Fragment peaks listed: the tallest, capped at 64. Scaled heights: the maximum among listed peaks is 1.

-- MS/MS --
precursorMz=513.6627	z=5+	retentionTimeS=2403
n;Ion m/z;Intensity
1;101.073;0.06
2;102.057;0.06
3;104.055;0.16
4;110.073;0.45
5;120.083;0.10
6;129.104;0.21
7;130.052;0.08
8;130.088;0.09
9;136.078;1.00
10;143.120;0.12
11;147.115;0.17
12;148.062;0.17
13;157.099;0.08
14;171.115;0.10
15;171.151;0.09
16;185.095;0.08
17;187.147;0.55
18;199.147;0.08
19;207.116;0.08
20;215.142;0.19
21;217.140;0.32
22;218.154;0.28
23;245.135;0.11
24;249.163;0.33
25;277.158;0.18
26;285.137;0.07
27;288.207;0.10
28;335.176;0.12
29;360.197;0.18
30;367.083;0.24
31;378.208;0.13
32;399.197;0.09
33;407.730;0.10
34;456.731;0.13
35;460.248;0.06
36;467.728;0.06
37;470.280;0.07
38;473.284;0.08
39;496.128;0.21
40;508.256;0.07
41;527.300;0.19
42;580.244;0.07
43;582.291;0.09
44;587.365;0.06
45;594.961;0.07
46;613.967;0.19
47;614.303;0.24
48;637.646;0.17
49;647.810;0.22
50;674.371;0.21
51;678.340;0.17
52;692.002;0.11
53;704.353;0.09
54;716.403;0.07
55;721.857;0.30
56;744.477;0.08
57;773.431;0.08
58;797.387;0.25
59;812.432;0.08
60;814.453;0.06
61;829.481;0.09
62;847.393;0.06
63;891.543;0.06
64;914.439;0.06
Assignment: LYTIYAGPDHIEGTVHPTHEDAK
Probability: 0.90
Other candidates: none in contention
Mods: none
Calculated monoisotopic mass: 2563.2343 Da
Explained intensity: 54%
Bonds covered: 10 of 22
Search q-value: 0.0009
Source protein: Cupin type-2 domain-containing protein (BN424_mp0067, A0A1Z5AYQ9)
Residues: 112-134
Protein's organism: Carnobacterium maltaromaticum
Measured neutral mass: 2563.277 Da
Stretches of unproven order: L1-Y2, P8-V15, P17-D21
Fragment matches:
ion	m/z
imm E	102.057
imm H	110.073
y1-H2O	129.104
y1-NH3	130.088
imm Y	136.078
y1	147.115
int(TI-CO)	187.147
int(TI)	215.142
y2	218.154
a2	249.163
b2	277.158
b3-H2O	360.197
b3	378.208
y7^2	399.197
y8^2	467.728
b4-H2O	473.284
y9-H2O^2	508.256
int(PTHED)	580.244
y16^3	594.961
y17^3	613.967
y17^3 isotope	614.303
y18^3	637.646
b12-H2O^2	678.340
y19^3	692.002
y7	797.387

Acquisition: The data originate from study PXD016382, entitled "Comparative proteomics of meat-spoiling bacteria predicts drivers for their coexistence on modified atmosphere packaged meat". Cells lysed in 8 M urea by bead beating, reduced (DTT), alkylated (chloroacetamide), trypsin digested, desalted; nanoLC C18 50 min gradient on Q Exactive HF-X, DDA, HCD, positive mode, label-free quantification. Recorded for this sample: material: bacterial cells; medium: meat simulation medium; time: exponential growth phase. Enzyme used for proteolysis: trypsin. Which instrument and fragmentation? Q Exactive HF-X and HCD.